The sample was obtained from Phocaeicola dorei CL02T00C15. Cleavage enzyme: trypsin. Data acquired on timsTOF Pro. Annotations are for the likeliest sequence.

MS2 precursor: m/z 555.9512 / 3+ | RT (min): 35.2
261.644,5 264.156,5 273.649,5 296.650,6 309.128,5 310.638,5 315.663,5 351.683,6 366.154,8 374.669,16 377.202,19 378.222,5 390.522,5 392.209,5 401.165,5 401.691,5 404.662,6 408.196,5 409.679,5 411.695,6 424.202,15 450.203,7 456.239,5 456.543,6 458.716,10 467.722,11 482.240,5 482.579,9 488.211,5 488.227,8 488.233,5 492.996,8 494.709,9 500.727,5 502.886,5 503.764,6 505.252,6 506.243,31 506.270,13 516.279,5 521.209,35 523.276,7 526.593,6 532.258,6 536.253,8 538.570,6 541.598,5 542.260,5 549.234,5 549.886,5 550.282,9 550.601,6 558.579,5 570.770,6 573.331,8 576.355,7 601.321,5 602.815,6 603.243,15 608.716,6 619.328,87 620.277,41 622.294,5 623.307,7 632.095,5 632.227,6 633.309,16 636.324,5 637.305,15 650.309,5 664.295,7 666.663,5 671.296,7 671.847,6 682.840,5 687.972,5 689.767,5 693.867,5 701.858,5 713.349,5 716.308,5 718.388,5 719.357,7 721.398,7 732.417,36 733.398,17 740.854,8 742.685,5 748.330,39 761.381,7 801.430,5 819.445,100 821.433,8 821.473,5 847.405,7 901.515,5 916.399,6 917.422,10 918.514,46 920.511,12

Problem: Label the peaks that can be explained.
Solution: y3+ +TEK at 377.20, y4+ +E at 506.24, y5+ +I at 619.33, y6+ +L at 732.42, y7+ +S at 819.45, y8+ +V at 918.51, y10++ +VQ at 573.33, b5+ at 521.21, b6+ +V at 620.28, b6++ at 310.64, b7+ +Q at 748.33, b7++ at 374.67, b8+ +V at 847.41, b8++ at 424.20, b9++ +S at 467.72, y4-H2O+ at 488.23, y5-H2O+ at 601.32, y7-H2O+ at 801.43, y13-H2O++ at 718.39, b6-NH3+ at 603.24, b7-NH3++ at 366.15, b9-NH3+ at 917.42, b9-H2O++ at 458.72, b12-H2O++ at 636.32, precursor-NH3+++ at 550.28, internal HGN at 309.13, internal HGNV at 408.20, internal PHGNV at 505.25, internal PHGNVQ at 633.31

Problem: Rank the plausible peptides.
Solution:
1. DPHGNVQVSLIETEK (99%)

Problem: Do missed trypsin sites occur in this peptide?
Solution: No missed cleavages.

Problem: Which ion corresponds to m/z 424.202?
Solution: Ion: b8++. m/z: 424.202. Corresponds to the first 8 residues (DPHGNVQV), charge 2+.

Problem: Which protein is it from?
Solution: Pyrophosphate--fructose 6-phosphate 1-phosphotransferase (pfp, A0AB35C4Z3), residues 374 to 388.